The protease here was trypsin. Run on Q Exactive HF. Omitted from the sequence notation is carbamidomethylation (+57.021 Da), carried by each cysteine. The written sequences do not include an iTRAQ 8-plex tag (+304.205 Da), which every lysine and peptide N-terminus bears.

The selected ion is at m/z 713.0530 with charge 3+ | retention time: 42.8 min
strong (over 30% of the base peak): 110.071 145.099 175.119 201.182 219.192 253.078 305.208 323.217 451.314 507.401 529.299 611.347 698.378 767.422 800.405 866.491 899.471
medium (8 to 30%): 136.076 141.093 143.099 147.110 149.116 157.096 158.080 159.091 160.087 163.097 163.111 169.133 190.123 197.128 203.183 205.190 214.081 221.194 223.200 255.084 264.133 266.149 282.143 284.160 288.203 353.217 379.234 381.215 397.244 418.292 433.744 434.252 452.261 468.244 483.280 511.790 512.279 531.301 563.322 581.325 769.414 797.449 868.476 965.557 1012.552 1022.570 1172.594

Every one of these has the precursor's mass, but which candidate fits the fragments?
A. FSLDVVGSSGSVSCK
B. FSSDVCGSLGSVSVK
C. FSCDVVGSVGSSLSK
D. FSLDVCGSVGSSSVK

A

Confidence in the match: firm
Ions assigned: 451.314 -> y1, 611.347 -> y2, 698.378 -> y3, 767.422 -> b4, 797.449 -> y4, 866.491 -> b5, 965.557 -> b6, 1022.570 -> b7, 1172.594 -> y9